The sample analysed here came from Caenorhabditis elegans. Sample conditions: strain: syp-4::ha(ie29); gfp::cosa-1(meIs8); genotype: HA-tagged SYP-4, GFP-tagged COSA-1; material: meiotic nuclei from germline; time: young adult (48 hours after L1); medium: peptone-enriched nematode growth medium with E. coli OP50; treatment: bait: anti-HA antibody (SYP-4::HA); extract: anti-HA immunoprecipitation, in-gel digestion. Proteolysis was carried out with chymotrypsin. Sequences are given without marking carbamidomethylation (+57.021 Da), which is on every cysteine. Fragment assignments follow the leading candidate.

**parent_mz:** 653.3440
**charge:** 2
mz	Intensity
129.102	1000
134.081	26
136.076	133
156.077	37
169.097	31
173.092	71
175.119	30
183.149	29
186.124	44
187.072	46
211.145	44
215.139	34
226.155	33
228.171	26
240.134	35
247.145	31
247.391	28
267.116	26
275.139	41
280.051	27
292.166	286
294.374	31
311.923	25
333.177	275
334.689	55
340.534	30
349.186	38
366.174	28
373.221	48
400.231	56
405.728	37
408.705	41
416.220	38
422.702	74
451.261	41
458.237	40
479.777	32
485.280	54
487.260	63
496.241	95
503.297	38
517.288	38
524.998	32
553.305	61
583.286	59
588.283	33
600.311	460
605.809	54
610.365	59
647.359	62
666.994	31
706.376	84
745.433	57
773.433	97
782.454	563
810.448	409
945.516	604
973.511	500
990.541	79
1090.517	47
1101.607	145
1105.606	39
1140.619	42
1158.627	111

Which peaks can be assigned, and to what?
945.516 is a8 | 782.454 is a7 | 973.511 is b8 | 600.311 is b5 | 810.448 is b7 | 333.177 is y3 | 1101.607 is b9 | 136.076 is immonium Y | 1158.627 is b10 | 496.241 is y4 | 706.376 is y6 | 173.092 is a2 | 487.260 is b8++ | 553.305 is y9++ | 583.286 is b5-NH3 | 400.231 is int KRD | 485.280 is b4 | 187.072 is y2-H2O | 1140.619 is b10-H2O | 1105.606 is y9 | 349.186 is b6++ | 405.728 is b7++

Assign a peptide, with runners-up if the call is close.
AEKRDPIYKGE - confident

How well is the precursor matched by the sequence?
Calculated m/z 653.3435 implies an error of +0.8 ppm.

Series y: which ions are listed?
y3, y4, y6 and y9.